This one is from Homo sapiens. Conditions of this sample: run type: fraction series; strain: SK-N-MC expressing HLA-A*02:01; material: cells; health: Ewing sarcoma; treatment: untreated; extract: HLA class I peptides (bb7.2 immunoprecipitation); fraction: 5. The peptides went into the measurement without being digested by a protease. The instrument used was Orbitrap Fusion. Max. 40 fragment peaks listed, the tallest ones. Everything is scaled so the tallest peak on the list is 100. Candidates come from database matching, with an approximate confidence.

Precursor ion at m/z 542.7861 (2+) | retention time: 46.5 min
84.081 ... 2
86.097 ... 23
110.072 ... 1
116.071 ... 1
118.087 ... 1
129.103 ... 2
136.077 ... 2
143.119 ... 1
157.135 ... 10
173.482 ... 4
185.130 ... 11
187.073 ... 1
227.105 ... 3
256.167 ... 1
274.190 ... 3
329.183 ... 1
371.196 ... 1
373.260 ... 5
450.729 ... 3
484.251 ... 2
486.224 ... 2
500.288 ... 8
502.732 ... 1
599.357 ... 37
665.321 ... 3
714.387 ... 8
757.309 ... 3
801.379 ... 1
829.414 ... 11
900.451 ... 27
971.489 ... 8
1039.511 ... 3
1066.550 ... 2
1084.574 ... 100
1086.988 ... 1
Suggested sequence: LAADDPEVRV, probability 0.99
Calculated monoisotopic mass: 1083.5560 Da; Explained intensity: 87%; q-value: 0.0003; Protein match: Ephrin-A1 (EFNA1, P20827); Protein positions: 166-175; Taxon: Homo sapiens; Residues the ladder does not order: P6-E7
Assigned peaks: 118.087 (y1), 274.190 (y2), 373.260 (y3), 599.357 (y5), 714.387 (y6), 829.414 (y7), 900.451 (y8), 450.729 (y8 2+), 971.489 (y9), 185.130 (b2), 256.167 (b3), 371.196 (b4), 486.224 (b5), 484.251 (b9 2+), 157.135 (a2), 1084.574 (precursor), 187.073 (internal AD), 227.105 (internal PE), 86.097 (imm L/I)